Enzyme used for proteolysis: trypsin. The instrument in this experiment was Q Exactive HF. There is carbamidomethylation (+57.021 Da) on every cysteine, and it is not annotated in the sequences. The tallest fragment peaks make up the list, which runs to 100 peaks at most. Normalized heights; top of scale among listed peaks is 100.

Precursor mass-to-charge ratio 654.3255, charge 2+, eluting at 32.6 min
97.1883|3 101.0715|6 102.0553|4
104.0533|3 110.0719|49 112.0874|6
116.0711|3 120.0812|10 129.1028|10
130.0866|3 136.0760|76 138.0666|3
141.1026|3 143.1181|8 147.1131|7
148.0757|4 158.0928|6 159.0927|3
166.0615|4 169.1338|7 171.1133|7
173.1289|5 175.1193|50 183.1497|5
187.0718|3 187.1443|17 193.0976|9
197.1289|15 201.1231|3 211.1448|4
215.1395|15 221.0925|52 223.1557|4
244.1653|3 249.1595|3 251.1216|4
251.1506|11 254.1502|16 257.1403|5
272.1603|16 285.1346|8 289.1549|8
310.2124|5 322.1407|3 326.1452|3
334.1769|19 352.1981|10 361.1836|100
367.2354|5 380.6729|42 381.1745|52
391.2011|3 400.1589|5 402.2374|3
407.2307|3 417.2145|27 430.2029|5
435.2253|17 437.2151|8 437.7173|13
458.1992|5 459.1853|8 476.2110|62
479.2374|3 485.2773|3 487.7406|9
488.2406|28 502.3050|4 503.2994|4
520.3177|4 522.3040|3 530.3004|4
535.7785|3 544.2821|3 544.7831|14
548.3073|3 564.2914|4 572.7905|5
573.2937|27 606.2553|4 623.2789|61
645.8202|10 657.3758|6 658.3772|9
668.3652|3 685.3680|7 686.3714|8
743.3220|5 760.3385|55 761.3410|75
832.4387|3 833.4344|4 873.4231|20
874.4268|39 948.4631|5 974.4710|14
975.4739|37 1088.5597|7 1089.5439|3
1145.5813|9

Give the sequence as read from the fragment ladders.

In neutral form, the 2+ precursor at m/z 654.3255 has a mass of 1306.636 Da.

y ions: C-terminus first, starting mass water plus a proton (19.018):
y1 175.1193: +156.1015 = R
y ion 361.1836: +186.0643 = a gap (could be W, or A + D, or E + G, in either order)
y ion 476.2110: +115.0274 = D
y ion 623.2789: +147.0679 = F
y ion 760.3385: +137.0596 = H
y ion 873.4231: +113.0846 = L/I
y ion 974.4710: +101.0479 = T
Remaining mass between the last y ion and MH+: 333.17 = unidentified residues

b series from the N-terminal end, starting value H+ (1.007):
b2 221.0925: +220.0852 = a gap (could be G + Y, in either order)
b3 334.1769: +113.0844 = L/I
b4 435.2253: +101.0484 = T
b5 548.3073: +113.0820 = L/I
b6 685.3680: +137.0607 = H
b7 832.4387: +147.0707 = F

Combined: {220.0852}LTLHFD{186.0643}R. These steps give only the mass of each gap. Leu and Ile weigh the same, so both are written L.

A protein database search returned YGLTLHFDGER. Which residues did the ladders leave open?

YG weighs 220.085, for the gap of 220.0852.
GE weighs 186.064, for the gap of 186.0643.
Whole peptide: calculated 1306.631 Da, measured 1306.636.

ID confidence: 0.99
Assigned peaks:
102.0553: imm E
110.0719: imm H
112.0874: imm R-NH3
120.0812: imm F
136.0760: imm Y
143.1181: internal-GL-CO
158.0928: y1-NH3
171.1133: internal-GL
175.1193: y1
187.0718: internal-GE
187.1443: internal-LT-CO
193.0976: a2
197.1289: internal-LT-H2O
215.1395: internal-LT
221.0925: b2
223.1557: internal-LH-CO
251.1506: internal-LH
254.1502: internal-GLT-H2O
257.1403: internal-HF-CO
272.1603: internal-GLT
285.1346: internal-HF
334.1769: b3
352.1981: internal-TLH
361.1836: y3
380.6729: y6++
400.1589: internal-HFD
407.2307: a4
417.2145: b4-H2O
435.2253: b4
437.2151: y7++
458.1992: y4-H2O
459.1853: y4-NH3
476.2110: y4
487.7406: y8++
520.3177: a5
530.3004: b5-H2O
544.2821: y9++
548.3073: b5
572.7905: y10++
606.2553: y5-NH3
623.2789: y5
657.3758: a6
685.3680: b6
760.3385: y6
832.4387: b7
873.4231: y7
974.4710: y8